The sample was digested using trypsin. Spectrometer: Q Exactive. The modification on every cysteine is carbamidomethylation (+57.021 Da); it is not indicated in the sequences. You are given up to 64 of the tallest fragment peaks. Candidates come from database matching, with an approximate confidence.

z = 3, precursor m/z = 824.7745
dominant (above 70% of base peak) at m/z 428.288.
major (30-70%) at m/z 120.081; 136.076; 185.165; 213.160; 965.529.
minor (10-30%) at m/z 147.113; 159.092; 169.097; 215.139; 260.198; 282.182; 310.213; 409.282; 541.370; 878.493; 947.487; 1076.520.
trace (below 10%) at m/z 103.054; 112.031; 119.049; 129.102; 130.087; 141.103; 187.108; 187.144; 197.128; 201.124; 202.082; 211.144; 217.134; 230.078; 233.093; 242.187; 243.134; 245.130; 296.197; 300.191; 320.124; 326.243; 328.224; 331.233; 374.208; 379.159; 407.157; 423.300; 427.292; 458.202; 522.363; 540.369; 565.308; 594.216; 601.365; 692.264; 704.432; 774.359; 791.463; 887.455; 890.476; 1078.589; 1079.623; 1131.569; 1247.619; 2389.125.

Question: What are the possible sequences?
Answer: VLLTIYNSNDNFLSSSYLPALK
Probability correct: 99%

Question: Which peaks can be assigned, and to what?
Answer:
147.113: y1
260.198: y2
331.233: y3
428.288: y4
541.370: y5
704.432: y6
791.463: y7
878.493: y8
965.529: y9
213.160: b2
326.243: b3
427.292: b4
540.369: b5
1247.619: b11
129.102: y1-H2O
130.087: y1-NH3
242.187: y2-H2O
409.282: b4-H2O
522.363: b5-H2O
185.165: a2
141.103: int(PA-CO)
169.097: int(PA)
187.144: int(LT-CO)
197.128: int(LT-H2O)
201.124: int(LS)
202.082: int(NS)
211.144: int(LP)
215.139: int(LT)
230.078: int(ND)
282.182: int(LPA)
310.213: int(LLT-H2O)
328.224: int(LLT)
374.208: int(YLP)
120.081: immonium F
136.076: immonium Y

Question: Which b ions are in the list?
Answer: b2, b3, b4, b5 and b11.

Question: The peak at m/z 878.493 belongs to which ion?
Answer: The ion observed at m/z 878.493 is y8. It represents the last 8 residues (SSYLPALK), charge 1+.